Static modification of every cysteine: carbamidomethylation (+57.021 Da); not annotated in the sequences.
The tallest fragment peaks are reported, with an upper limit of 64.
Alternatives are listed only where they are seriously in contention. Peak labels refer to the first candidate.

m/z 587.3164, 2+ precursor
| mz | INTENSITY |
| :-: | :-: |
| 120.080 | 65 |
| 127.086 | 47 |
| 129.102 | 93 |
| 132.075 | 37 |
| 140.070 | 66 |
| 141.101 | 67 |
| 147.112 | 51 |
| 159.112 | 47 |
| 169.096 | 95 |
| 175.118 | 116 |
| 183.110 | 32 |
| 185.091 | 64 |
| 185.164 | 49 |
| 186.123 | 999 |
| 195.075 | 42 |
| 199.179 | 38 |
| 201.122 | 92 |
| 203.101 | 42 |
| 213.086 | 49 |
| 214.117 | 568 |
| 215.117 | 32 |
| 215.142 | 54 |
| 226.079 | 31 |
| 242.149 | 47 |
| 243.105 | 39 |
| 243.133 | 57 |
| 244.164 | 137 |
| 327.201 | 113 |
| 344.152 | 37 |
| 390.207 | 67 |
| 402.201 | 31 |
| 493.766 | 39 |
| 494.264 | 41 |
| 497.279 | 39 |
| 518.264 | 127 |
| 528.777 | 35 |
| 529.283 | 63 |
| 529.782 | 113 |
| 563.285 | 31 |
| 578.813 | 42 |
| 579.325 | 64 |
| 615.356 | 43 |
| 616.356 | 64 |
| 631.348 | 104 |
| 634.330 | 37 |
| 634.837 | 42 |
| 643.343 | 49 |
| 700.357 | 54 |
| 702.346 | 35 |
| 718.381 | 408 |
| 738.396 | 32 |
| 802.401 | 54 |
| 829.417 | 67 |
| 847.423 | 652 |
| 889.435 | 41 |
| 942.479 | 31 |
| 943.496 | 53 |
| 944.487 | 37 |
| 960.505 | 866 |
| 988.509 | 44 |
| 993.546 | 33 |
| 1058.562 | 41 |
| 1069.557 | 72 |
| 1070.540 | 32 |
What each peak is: 175.118 -> y1+ +R, 390.207 -> y3+ +TN, 518.264 -> y4+ +Q, 631.348 -> y5+ +I, 718.381 -> y6+ +S, 847.423 -> y7+ +E, 960.505 -> y8+ +I, 214.117 -> b2+ +NV, 327.201 -> b3+ +I, 829.417 -> y7-H2O+, 186.123 -> a2+, 183.110 -> int(SI-H2O), 201.122 -> int(SI), 242.149 -> int(IQ), 243.133 -> int(IE), 344.152 -> int(QTN)
Best hit: NVIESIQTNR
Conf.: 99%
Modified residues: none
Theoretical neutral mass: 1172.6149 Da
Precursor error: +2.8 ppm
Share of listed intensity explained: 64%
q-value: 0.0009
From protein: Vacuolar protein sorting-associated protein 18 homolog (vps-18, Q23194)
Order not fixed by the main ion series: N1-V2, T8-N9

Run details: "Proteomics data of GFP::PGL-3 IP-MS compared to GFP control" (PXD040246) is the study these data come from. The biological source of the sample is Caenorhabditis elegans. Sample conditions: material: embryos; treatment: heat stress (26 °C); extract: GFP-Trap immunoprecipitation. Enzyme used for proteolysis: trypsin. Fragmentation: HCD; instrument: Orbitrap Exploris 480.